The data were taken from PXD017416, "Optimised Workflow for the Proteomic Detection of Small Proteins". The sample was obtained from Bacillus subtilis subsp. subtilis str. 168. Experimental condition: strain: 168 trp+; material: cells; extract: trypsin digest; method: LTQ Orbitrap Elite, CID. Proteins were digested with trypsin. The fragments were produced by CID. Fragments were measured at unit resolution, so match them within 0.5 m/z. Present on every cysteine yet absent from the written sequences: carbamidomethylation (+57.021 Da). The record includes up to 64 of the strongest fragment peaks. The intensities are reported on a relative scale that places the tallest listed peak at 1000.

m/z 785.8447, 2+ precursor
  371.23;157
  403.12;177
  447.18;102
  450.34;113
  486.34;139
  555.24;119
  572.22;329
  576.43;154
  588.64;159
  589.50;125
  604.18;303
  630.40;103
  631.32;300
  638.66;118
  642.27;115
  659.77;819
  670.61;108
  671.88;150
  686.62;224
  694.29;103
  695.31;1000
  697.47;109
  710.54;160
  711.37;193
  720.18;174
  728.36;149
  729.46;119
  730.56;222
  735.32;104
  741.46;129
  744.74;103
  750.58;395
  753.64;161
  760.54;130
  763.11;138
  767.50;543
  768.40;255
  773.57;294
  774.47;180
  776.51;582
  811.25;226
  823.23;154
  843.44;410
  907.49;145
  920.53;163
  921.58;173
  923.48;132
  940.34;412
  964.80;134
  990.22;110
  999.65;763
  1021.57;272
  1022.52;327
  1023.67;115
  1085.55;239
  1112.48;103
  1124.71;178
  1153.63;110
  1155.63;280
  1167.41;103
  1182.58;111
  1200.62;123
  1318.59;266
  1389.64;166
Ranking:
1) WALDPNNESQYAY (prob. 0.99)
PTMs: none | Elemental formula: C71H95N17O24 | Calculated monoisotopic mass: 1569.6736 Da | Intensity explained: 24% | Backbone bonds with an ion: 8 of 12 | From protein: Oligopeptide-binding protein OppA (oppA, P24141) | Location: 127-139 | Precursor neutral mass: 1569.675 Da | Termini: one end was not made by the enzyme
Fragment assignments: 776.51: parent-H2O(2+); 940.34: b8; 631.32: y5; 1155.63: b10; 1318.59: b11; 1085.55: y9; 811.25: b7; 1389.64: b12; 371.23: b3; 486.34: b4; 923.48: b8-NH3; 760.54: y6; 1200.62: y10; 555.24: a5; 697.47: b6